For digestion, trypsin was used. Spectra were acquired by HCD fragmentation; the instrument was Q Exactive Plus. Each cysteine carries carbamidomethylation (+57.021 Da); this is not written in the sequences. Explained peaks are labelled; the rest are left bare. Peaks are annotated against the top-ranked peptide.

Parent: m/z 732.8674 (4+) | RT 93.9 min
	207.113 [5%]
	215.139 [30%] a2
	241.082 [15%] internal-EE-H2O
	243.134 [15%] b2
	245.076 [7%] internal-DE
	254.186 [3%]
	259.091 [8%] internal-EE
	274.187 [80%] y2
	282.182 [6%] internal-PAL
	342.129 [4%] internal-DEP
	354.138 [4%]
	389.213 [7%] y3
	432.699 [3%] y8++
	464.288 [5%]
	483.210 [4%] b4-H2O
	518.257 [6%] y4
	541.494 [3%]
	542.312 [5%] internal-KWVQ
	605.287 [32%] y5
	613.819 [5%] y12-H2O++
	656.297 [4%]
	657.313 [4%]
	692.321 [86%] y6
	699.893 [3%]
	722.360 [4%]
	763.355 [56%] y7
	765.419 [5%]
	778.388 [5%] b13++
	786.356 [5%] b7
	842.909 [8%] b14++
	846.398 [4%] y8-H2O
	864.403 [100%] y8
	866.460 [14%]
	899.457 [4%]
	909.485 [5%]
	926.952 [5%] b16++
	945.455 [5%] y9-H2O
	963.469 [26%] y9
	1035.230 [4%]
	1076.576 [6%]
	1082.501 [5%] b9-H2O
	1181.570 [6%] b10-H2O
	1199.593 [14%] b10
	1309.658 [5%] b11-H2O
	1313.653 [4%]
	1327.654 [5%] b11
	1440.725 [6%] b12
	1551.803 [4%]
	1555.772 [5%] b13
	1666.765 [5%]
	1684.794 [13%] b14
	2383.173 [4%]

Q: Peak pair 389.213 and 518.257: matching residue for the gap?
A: Taking the difference yields 129.044, in agreement with glutamate (E), residue mass 129.043.

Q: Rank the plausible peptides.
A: ELEEEGVKWVQIDEPALVTASSEDVR, probability 99%